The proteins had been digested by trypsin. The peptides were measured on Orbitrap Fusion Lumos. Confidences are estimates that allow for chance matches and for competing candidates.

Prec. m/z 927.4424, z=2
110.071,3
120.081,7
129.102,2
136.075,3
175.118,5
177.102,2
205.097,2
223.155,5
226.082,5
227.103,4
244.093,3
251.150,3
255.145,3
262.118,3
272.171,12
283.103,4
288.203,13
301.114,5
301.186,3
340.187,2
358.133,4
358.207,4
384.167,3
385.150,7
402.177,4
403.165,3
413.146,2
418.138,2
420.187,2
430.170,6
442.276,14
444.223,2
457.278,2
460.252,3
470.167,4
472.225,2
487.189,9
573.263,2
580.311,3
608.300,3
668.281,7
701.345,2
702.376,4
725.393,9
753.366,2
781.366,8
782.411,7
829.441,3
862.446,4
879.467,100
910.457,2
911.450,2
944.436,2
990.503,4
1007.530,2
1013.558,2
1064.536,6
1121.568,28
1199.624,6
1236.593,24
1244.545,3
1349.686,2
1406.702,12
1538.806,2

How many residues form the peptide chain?
19 residues.

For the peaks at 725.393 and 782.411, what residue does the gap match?
gap=57.018; residue=glycine (G); residue mass=57.021

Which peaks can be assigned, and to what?
y1 at 175.118 | y2 at 272.171 | y4 at 442.276 | y7 at 725.393 | y8 at 782.411 | y9 at 879.467 | y10 at 1007.530 | y11 at 1064.536 | y12 at 1121.568 | y13 at 1236.593 | y14 at 1349.686 | y15 at 1406.702 | b2 at 244.093 | b3 at 301.114 | y2-NH3 at 255.145 | y9-NH3 at 862.446 | y10-NH3 at 990.503 | b2-H2O at 226.082 | b3-H2O at 283.103 | b4-H2O at 430.170 | b5-H2O at 487.189 | internal GF-CO at 177.102 | internal GF at 205.097 | internal GFG at 262.118 | internal DGGQ at 358.133 | F immonium at 120.081

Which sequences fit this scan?
  ENGFGLDGGQPGPGEGLPR	confident
Probably mixed in: HIDC(+57.02)AAIYGNEPEIGEALKEDVGPGK [z=3] - b2 at 251.150 | y3 at 301.186 | y4 at 358.207 | y5 at 457.278 | b6 at 668.281 | y7 at 701.345 | b7 at 781.366 | y8 at 829.441 | y10 at 1013.558 | y12 at 1199.624 | y15 at 1538.806